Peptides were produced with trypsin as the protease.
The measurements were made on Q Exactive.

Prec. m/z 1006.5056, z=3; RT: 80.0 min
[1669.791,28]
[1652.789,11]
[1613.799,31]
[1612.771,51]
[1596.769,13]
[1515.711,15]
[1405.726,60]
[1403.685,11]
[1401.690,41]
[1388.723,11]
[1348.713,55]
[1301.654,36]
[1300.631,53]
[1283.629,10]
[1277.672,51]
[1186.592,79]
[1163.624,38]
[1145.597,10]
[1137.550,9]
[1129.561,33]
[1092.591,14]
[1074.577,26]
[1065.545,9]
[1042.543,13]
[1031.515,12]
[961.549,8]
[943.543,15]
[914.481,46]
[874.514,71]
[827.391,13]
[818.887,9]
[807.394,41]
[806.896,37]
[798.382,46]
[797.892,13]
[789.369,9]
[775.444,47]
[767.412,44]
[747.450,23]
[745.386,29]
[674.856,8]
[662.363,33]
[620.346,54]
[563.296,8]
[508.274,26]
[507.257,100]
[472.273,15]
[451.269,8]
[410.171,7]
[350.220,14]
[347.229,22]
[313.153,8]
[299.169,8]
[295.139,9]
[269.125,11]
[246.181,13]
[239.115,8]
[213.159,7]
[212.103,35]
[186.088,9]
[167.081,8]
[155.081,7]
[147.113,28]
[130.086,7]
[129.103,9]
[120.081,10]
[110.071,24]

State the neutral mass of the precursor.
A neutral mass of 3016.495 Da follows from (m/z − 1.00728) × 3.

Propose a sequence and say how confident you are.
LVHTGPGIVSMANAGPNTNGSQFFIC(cam)TVK
ID confidence: very strong

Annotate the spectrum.
* 507.257 = y4
* 1186.592 = y10
* 874.514 = b9
* 1405.726 = b15
* 1348.713 = b14
* 620.346 = y5
* 1300.631 = y11
* 1277.672 = b13
* 1612.771 = y14
* 775.444 = b8
* 914.481 = y7
* 798.382 = y14-NH3^2+
* 767.412 = y6
* 1401.690 = y12
* 807.394 = y14^2+ M+1
* 1163.624 = b12
* 806.896 = y14^2+
* 212.103 = int. PN
* 662.363 = b7
* 1129.561 = y9
* 147.113 = y1
* 1669.791 = y15
* 1074.577 = b11-H2O
* 110.071 = H immonium
* 747.450 = a8
* 347.229 = y3
* 943.543 = b10-H2O
* 1515.711 = y13
* 472.273 = b10-H2O^2+
* 350.220 = b3
* 1092.591 = b11
* 1042.543 = y8
* 246.181 = y2
* 797.892 = y14-H2O^2+
* 269.125 = int. GPN
* 1388.723 = b15-NH3
* 1652.789 = y15-NH3
* 1145.597 = b12-H2O
* 120.081 = F immonium
* 1283.629 = y11-NH3
* 295.139 = int. PNT-H2O
* 186.088 = int. AN
* 129.103 = y1-H2O
* 961.549 = b10
* 313.153 = int. PNT
* 239.115 = int. HT
* 674.856 = b14^2+
* 451.269 = b4
* 130.086 = y1-NH3
* 155.081 = int. GP
* 213.159 = b2

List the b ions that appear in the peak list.
b2, b3, b4, b7, b8, b9, b10, b11, b12, b13, b14 and b15.